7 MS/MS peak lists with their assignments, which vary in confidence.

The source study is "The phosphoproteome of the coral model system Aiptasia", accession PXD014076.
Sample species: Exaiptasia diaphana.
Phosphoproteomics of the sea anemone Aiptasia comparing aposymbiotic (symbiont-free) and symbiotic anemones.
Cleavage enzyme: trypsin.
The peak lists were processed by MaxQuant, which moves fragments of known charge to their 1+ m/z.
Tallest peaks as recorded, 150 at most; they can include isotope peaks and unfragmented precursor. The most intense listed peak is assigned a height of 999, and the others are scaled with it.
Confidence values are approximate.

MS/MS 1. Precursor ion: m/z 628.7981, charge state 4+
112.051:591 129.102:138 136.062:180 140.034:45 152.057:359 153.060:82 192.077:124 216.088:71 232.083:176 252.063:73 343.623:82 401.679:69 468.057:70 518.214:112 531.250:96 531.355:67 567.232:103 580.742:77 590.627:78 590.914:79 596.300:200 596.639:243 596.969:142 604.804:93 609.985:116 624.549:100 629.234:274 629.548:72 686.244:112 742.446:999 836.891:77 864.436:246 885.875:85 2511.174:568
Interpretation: S[Phospho]KSTSDVGDSQKHDFAPNLTAVK (0.35); alternatively SKS[Phospho]TSDVGDSQKHDFAPNLTAVK (0.25); alternatively SKSTS[Phospho]DVGDSQKHDFAPNLTAVK (0.15); alternatively SKST[Phospho]SDVGDSQKHDFAPNLTAVK (0.10)
These differ only in where the modification sits.
Annotation under the best match:
531.355 → y5
742.446 → y7
864.436 → y16^2+
686.244 → b6
343.623 → b6^2+
518.214 → b14^3+
567.232 → b15^3+
885.875 → b16^2+
590.914 → b16^3+
129.102 → y1-18
836.891 → b16-98^2+
624.549 → precursor-17^4+

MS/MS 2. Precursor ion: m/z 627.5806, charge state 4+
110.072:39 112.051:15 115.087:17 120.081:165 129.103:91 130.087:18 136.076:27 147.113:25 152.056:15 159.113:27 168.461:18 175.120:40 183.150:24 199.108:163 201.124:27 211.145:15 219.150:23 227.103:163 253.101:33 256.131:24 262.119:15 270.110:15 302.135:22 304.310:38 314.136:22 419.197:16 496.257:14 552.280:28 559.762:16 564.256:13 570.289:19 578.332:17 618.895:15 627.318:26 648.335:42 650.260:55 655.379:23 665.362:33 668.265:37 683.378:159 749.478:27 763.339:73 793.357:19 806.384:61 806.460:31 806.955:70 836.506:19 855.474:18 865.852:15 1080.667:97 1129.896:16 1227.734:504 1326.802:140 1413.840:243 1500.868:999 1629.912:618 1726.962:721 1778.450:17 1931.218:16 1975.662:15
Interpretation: KVS[Phospho]ADSIPESSVFNISPLRKPR (0.70); alternatively KVSADS[Phospho]IPESSVFNISPLRKPR (0.15)
These differ only in where the modification sits.
Annotation under the best match:
175.120 → y1
1080.667 → y9
1227.734 → y10
1326.802 → y11
1413.840 → y12
1500.868 → y13
1629.912 → y14
1726.962 → y15
668.265 → b6
749.478 → y6-17
836.506 → y7-17
806.460 → y14-18^2+
855.474 → y15-17^2+
211.145 → b2-17
570.289 → b6-98
650.260 → b6-18
683.378 → b7-98
763.339 → b7-18
199.108 → internal-PE-28
201.124 → internal-SI
227.103 → internal-PE
262.119 → internal-FN
314.136 → internal-PES
120.081 → imm F

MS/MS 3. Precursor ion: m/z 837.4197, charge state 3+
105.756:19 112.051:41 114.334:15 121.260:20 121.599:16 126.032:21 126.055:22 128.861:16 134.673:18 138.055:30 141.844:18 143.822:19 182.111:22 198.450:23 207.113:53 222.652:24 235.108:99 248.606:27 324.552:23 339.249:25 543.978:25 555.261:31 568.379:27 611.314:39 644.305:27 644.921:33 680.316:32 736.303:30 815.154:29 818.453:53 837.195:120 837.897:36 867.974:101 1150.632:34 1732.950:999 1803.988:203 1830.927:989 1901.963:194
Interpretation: SFSSSLAPGGPISPLHS[Phospho]PKPNQPK (0.45); alternatively SFSSSLAPGGPIS[Phospho]PLHSPKPNQPK (0.15)
These differ only in where the modification sits.
Annotation under the best match:
1830.927 → y17
1901.963 → y18
235.108 → b2
680.316 → b7
818.453 → y16-98^2+
1732.950 → y17-98
1803.988 → y18-98
207.113 → a2

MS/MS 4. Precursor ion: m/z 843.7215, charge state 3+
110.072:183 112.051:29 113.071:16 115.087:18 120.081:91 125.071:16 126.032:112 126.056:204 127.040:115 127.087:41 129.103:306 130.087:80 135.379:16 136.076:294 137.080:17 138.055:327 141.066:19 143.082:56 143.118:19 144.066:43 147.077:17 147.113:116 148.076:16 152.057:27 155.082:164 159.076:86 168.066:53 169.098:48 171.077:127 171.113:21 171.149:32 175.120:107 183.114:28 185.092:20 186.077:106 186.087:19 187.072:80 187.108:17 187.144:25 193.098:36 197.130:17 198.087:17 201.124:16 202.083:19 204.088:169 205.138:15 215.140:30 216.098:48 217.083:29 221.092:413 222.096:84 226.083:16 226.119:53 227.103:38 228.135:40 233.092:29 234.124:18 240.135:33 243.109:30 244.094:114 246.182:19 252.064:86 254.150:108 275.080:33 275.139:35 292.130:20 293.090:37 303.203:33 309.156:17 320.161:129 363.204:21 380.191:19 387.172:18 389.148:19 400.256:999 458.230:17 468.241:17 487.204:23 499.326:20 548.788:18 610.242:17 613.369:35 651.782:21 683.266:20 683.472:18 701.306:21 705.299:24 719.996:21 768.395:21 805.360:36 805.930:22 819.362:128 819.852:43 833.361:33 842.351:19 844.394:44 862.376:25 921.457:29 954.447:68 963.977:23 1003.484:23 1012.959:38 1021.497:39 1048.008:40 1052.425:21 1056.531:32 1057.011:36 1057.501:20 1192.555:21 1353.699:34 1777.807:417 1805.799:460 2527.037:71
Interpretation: YGVANSNDSGIGEKES[Phospho]LDNVPGVK (0.85)
Annotation:
147.113 → y1
246.182 → y2
303.203 → y3
400.256 → y4
499.326 → y5
613.369 → y6
1012.959 → y19^2+
221.092 → b2
320.161 → b3
129.103 → y1-18
130.087 → y1-17
1353.699 → y13-98
805.930 → y16-98^2+
963.977 → y19-98^2+
193.098 → a2
228.135 → internal-GVA
254.150 → internal-VPG
136.076 → imm Y
137.080 → imm Y isotope
222.096 → b2 isotope

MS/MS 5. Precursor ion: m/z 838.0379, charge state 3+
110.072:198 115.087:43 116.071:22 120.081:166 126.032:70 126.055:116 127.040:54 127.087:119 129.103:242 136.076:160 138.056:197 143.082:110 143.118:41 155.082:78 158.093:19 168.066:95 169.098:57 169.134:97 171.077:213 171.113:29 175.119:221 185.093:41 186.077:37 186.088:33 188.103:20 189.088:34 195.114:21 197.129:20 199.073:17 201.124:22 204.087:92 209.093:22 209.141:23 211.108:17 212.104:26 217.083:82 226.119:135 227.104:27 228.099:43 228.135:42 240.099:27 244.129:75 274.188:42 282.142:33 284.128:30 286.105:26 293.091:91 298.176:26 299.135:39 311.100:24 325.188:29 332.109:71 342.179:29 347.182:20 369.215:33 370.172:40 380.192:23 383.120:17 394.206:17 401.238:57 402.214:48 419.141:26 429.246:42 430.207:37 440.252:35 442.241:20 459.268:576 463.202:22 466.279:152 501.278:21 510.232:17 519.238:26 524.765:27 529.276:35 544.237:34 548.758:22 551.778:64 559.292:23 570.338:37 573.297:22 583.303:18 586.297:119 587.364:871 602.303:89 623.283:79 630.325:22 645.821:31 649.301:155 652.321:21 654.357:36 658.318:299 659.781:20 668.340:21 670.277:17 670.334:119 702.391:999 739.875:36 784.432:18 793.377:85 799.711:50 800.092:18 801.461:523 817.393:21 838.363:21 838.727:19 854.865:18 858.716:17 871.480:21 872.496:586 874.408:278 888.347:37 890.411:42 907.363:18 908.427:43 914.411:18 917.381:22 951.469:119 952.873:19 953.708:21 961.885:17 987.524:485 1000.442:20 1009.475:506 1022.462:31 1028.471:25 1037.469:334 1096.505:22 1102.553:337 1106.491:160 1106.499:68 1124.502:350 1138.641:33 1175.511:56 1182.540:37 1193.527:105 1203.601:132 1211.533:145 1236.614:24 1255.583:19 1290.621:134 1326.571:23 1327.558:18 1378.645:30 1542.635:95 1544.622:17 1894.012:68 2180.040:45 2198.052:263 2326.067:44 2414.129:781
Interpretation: TDGRVEFS[Phospho]YSSTDDAVDKGQVR (0.95)
Annotation:
175.119 → y1
274.188 → y2
459.268 → y4
587.364 → y5
702.391 → y6
801.461 → y7
401.238 → y7^2+
872.496 → y8
987.524 → y9
1102.553 → y10
551.778 → y10^2+
1203.601 → y11
602.303 → y11^2+
645.821 → y12^2+
217.083 → b2
430.207 → b4
529.276 → b5
658.318 → b6
158.093 → y1-17
442.241 → y4-17
570.338 → y5-17
784.432 → y7-17
2198.052 → y20-98
199.073 → b2-18
874.408 → b8-98
1037.469 → b9-98
519.238 → b9-98^2+
1124.502 → b10-98
1211.533 → b11-98
1542.635 → b14-98
189.088 → a2
501.278 → a5
630.325 → a6
143.118 → internal-AV-28
171.113 → internal-AV
186.088 → internal-GQ
228.135 → internal-QV
244.129 → internal-DK
332.109 → internal-TDD
419.141 → internal-STDD
120.081 → imm F
136.076 → imm Y

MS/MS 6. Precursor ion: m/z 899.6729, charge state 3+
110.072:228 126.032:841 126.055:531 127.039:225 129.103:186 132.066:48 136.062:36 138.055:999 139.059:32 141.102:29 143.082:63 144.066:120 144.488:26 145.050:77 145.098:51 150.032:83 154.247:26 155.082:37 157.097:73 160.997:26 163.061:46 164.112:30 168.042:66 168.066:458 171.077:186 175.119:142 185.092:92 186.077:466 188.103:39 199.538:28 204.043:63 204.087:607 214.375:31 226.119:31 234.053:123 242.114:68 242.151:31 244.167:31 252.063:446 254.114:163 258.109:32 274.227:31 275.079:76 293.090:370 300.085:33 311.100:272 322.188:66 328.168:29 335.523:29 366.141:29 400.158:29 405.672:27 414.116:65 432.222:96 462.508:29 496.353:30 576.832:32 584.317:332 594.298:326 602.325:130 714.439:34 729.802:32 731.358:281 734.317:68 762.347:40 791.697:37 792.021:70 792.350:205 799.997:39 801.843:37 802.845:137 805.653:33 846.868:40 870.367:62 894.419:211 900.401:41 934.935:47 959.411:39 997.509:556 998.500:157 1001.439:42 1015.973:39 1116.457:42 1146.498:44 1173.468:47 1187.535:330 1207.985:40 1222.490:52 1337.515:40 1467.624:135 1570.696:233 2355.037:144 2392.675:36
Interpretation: SPS[Phospho]DSSSDYSHSDNEQYHGQFSR (0.80)
Annotation:
175.119 → y1
594.298 → y5
731.358 → y6
894.419 → y7
1467.624 → y12
734.317 → y12^2+
802.845 → y13^2+
1173.468 → y20^2+
185.092 → b2
1207.985 → y21-98^2+
254.114 → b3-98
157.097 → a2
110.072 → imm H

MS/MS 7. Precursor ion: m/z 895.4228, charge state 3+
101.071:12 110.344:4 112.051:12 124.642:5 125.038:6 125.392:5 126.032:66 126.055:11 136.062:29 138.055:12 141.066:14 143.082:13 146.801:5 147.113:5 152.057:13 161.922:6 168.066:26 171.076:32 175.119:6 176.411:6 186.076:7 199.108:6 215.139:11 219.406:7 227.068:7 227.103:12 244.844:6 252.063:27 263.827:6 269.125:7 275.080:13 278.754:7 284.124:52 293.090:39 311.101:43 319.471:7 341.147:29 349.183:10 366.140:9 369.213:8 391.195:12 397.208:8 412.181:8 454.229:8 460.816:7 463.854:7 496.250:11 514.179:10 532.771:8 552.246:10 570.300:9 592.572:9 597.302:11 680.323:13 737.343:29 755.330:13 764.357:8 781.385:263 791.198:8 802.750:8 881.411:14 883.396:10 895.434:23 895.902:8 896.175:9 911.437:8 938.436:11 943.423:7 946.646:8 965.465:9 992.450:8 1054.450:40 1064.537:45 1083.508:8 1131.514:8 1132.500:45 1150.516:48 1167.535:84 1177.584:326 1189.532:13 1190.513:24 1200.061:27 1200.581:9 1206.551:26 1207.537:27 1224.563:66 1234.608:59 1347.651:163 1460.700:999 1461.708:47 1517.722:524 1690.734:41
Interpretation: GTQGPEGQQGNIGPPGPPGIPAT[Phospho]FSSR (0.45); alternatively GTQGPEGQQGNIGPPGPPGIPATFSS[Phospho]R (0.05); alternatively GTQGPEGQQGNIGPPGPPGIPATFS[Phospho]SR (0.05)
These differ only in where the modification sits.
Annotation under the best match:
175.119 → y1
349.183 → y3
496.250 → y4
1460.700 → y14
1517.722 → y15
965.465 → y19^2+
755.330 → b8
883.396 → b9
1054.450 → b11
1167.535 → b12
1224.563 → b13
366.140 → y6-17^2+
141.066 → b2-18
269.125 → b3-18
552.246 → b6-18
1150.516 → b12-17
1206.551 → b13-18
1207.537 → b13-17
199.108 → internal-PE-28
227.103 → internal-PE
284.124 → internal-GPE
341.147 → internal-GPEG
412.181 → internal-QGPE
101.071 → imm Q
1461.708 → y14 isotope